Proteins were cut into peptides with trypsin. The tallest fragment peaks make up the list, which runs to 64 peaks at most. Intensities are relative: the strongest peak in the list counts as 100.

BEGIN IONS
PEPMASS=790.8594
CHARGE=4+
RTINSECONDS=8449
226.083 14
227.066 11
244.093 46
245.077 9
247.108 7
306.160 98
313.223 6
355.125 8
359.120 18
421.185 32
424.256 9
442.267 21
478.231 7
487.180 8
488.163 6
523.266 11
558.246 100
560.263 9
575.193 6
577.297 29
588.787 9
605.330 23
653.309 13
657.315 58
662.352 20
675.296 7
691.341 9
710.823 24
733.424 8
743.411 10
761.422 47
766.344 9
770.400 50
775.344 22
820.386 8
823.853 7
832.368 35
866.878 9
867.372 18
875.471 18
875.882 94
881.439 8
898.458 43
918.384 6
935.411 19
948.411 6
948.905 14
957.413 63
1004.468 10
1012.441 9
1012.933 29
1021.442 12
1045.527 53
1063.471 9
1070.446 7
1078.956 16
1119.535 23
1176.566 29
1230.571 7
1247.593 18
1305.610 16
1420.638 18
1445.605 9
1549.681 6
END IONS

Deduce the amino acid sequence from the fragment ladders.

The 4+ precursor ion, m/z 790.8594, has neutral mass 3159.408 Da.

y series, read from the C-terminus, starting from water plus a proton (19.018):
y2 306.160: +287.142 = possibly M + R, or T + W (order not shown)
y3 421.185: +115.025 = D
y4 558.246: +137.061 = H
y5 657.315: +99.069 = V
y6 770.400: +113.085 = L/I
y7 898.458: +128.058 = Q
y8 1045.527: +147.069 = F
y9 1176.566: +131.039 = M
y10 1305.610: +129.044 = E
y11 1420.638: +115.028 = D
y12 1549.681: +129.043 = E
End of the y ladder to MH+: 1610.73 = an open gap

b ladder, read from the N-terminal end, beginning with a proton (1.007):
b? 313.223: +312.216 = possibly R + R
b? 442.267: +129.044 = E
b? 605.330: +163.063 = Y
b? 662.352: +57.022 = G
b? 761.422: +99.070 = V
b? 875.471: +114.049 = N
b? 1119.535: +244.064 = possibly D + E (order not shown)
b? 1247.593: +128.058 = Q

b 1247.593 plus y 1549.681 differs from the neutral mass plus two protons by 364.15 = an open gap

These steps get as far as <gap 312.216>EYGVN<gap 244.064>Q<gap 364.15>EDEMFQLVHD<gap 287.142>, leaving the gaps open. Leu and Ile weigh the same, so both are written L.

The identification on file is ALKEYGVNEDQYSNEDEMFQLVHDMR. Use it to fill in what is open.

312.216 = ALK (calculated 312.216)
244.064 = ED (calculated 244.070)
364.15 = YSN (calculated 364.138)
287.142 = MR (calculated 287.142)
Its calculated mass is 3159.391 Da, and the precursor gives 3159.408.

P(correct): 99%
Fragment annotation: 226.083: internal NE-H2O; 227.066: internal ED-H2O; 244.093: internal NE; 245.077: internal ED; 306.160: y2; 313.223: b3; 359.120: internal NED; 421.185: y3; 424.256: b4-H2O; 442.267: b4; 478.231: internal KEYG; 487.180: internal NEDQ; 488.163: internal NEDE; 523.266: y8²⁺; 558.246: y4; 588.787: y9²⁺; 605.330: b5; 653.309: y10²⁺; 657.315: y5; 662.352: b6; 710.823: y11²⁺; 733.424: a7; 743.411: b7-H2O; 761.422: b7; 766.344: y12-H2O²⁺; 770.400: y6; 775.344: y12²⁺; 823.853: y13-NH3²⁺; 832.368: y13²⁺; 866.878: y14-H2O²⁺; 867.372: y14-NH3²⁺; 875.471: b8; 875.882: y14²⁺; 881.439: y7-NH3; 898.458: y7; 948.411: y15-H2O²⁺; 948.905: y15-NH3²⁺; 957.413: y15²⁺; 1012.441: y16-H2O²⁺; 1012.933: y16-NH3²⁺; 1021.442: y16²⁺; 1045.527: y8; 1070.446: y17-NH3²⁺; 1078.956: y17²⁺; 1119.535: b10; 1176.566: y9; 1230.571: b11-NH3; 1247.593: b11; 1305.610: y10; 1420.638: y11; 1549.681: y12